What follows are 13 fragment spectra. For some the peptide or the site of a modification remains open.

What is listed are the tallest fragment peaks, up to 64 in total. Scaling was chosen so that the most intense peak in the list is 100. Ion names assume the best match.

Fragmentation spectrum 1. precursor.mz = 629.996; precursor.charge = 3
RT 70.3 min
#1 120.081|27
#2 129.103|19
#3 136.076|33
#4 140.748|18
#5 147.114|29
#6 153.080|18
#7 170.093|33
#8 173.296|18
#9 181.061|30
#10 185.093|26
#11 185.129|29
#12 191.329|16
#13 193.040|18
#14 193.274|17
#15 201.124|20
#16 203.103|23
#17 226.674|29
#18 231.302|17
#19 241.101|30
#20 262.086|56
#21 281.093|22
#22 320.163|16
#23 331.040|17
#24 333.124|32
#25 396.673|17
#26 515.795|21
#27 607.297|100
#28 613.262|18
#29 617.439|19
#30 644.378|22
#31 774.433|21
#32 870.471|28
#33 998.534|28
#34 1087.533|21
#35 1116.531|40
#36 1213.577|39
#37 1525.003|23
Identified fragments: none made
Putative peptide: unassigned

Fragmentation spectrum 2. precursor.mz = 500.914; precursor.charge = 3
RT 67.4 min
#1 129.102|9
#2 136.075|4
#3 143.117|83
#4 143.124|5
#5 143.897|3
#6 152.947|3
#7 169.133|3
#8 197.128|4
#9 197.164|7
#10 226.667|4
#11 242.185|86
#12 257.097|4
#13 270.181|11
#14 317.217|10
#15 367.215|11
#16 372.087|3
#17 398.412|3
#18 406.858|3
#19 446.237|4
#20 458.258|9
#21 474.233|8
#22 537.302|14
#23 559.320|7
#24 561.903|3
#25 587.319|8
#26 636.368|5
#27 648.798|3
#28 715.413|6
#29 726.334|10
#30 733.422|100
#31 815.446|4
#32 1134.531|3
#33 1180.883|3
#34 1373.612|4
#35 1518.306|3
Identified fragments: none made
Putative peptide: unidentified

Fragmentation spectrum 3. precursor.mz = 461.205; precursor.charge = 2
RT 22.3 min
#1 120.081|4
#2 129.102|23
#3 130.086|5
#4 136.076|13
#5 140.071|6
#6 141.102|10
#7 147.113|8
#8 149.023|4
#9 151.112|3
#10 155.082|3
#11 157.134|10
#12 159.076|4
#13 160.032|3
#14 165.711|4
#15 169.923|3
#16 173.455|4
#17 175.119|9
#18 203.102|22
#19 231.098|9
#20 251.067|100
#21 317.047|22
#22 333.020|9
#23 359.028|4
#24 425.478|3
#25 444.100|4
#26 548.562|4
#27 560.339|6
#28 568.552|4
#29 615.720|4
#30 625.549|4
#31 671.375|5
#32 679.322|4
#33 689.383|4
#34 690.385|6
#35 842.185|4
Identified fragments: none made
Putative peptide: none found

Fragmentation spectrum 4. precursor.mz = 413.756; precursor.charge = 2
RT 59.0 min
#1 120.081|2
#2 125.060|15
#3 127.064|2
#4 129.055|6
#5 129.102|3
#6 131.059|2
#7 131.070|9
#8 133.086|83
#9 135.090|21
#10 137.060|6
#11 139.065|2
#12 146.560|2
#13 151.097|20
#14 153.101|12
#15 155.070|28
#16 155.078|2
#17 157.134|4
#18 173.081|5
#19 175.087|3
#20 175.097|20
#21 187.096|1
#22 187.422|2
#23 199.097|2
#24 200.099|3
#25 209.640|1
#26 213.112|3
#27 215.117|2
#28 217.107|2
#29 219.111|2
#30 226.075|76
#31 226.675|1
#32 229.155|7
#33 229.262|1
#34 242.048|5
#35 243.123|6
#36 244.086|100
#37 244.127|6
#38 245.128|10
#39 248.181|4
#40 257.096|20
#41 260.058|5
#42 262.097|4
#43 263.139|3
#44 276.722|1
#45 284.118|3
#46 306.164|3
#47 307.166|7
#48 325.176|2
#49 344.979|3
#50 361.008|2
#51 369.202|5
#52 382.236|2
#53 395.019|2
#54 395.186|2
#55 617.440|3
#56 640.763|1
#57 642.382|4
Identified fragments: none made
Putative peptide: no reliable match

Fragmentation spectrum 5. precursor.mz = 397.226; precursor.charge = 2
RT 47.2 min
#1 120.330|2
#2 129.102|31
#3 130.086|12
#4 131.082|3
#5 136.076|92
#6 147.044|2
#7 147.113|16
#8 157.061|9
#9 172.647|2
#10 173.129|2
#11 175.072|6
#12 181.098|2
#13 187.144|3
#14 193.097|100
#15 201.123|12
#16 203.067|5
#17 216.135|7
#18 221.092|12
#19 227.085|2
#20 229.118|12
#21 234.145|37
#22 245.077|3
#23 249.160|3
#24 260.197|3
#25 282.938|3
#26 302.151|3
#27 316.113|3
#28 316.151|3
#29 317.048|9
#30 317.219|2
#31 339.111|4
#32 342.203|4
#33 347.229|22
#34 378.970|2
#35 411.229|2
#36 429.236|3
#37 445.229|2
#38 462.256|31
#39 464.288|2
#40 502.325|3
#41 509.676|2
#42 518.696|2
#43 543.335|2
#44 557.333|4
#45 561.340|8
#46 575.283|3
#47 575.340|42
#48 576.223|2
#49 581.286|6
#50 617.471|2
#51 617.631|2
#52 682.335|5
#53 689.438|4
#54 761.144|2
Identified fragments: none made
Putative peptide: none found

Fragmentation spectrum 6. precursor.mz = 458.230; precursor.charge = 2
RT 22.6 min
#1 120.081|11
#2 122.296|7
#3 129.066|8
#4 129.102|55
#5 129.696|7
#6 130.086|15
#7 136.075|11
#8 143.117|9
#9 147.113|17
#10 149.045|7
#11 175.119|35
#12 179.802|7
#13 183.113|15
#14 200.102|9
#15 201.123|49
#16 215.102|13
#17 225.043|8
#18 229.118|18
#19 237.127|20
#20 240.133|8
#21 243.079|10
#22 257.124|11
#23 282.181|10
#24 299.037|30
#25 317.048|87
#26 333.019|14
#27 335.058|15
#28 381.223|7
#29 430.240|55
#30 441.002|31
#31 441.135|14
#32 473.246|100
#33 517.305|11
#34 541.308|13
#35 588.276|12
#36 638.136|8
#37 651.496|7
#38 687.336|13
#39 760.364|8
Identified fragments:
mz,ion
175.119,y1 +R
473.246,y5
237.127,y5++
588.276,y6 +D
687.336,y7 +V
229.118,b2 +EV
201.123,a2
Putative peptide: EVVDPSGGR
Certainty: 0.70
Could also be: another sequence or form [0.30]

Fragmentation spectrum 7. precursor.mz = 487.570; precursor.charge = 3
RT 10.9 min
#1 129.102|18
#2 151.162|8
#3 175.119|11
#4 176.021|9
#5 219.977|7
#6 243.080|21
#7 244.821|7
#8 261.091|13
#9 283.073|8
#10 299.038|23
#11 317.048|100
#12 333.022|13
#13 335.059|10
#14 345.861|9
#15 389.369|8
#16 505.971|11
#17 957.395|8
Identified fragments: none made
Putative peptide: not identified

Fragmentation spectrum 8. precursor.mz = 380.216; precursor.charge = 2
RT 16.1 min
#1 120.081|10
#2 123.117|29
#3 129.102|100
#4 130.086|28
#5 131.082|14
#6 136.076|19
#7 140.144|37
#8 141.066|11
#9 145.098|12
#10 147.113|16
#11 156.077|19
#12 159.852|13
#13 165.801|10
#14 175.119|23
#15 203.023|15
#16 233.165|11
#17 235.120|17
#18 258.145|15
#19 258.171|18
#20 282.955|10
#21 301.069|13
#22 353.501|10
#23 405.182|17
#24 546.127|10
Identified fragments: none made
Putative peptide: no confident match

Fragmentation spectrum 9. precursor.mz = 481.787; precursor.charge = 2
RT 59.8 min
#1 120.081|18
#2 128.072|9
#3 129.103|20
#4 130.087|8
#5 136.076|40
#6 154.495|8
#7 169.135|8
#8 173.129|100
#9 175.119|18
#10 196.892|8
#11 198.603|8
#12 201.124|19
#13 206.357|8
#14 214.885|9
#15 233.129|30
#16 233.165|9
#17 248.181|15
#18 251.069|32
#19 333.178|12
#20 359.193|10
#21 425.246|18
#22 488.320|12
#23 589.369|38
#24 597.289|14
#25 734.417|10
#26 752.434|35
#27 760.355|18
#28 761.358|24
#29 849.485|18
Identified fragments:
mz,ion
175.119,y1 +R
488.320,y4 +TVL
589.369,y5 +T
752.434,y6 +Y
849.485,y7 +P
425.246,y7++
734.417,y6-H2O
136.076,immonium Y
Putative peptide: IPYTTVLR
Certainty: 0.95
Could also be: none
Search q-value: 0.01

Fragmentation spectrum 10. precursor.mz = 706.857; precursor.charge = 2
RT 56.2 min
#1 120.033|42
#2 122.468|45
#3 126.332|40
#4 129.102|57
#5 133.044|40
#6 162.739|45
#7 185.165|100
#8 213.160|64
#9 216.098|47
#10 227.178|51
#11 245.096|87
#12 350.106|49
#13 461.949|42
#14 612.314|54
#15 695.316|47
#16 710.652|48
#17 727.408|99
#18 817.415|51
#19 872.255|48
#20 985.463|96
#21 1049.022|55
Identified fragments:
mz,ion
985.463,y8
213.160,b2 +LV
129.102,y1-H2O
185.165,a2
Putative peptide: LVNTPYVDNSYK
Certainty: 0.60
Could also be: another sequence or form [0.40]

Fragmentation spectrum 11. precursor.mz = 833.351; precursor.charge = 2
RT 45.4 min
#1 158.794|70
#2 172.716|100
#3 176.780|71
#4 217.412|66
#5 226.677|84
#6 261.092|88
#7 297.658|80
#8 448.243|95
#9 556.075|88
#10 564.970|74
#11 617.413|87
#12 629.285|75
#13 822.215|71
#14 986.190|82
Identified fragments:
mz,ion
448.243,y4
Putative peptide: TPDTSTYC(+57.02)YETAEK
Certainty: 0.55
Could also be: another sequence or form [0.45]

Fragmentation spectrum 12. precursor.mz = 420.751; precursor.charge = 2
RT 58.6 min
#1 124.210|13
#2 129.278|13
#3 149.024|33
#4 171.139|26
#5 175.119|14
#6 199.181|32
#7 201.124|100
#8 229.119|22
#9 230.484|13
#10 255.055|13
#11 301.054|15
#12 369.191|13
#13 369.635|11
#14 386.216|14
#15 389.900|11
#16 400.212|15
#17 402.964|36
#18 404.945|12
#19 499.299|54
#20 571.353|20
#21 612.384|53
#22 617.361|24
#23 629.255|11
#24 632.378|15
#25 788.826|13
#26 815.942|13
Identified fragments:
mz,ion
175.119,y1 +R
386.216,y3 +NP
499.299,y4 +L
612.384,y5 +I
229.119,b2 +DL
369.191,y3-NH3
201.124,a2
Putative peptide: DLILNPR
Certainty: 0.70
Could also be: another sequence or form [0.30]

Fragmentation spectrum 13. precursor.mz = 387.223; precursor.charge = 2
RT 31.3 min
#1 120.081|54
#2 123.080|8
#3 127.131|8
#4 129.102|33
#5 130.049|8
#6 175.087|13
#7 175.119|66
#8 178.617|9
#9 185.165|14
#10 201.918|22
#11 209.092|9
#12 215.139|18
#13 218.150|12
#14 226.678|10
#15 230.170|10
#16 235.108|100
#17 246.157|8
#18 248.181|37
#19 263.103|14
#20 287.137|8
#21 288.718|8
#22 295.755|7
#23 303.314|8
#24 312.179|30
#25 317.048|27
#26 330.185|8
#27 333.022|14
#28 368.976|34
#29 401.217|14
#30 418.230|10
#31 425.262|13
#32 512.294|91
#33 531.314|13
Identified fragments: none made
Putative peptide: unidentified

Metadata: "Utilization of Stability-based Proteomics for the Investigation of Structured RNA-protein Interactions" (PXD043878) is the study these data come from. Material from Homo sapiens was analysed. Sample conditions: strain: LNCaP; material: nuclear lysate. The digestion used trypsin. Tandem mass spectra were obtained on Orbitrap Exploris 480 by means of HCD fragmentation.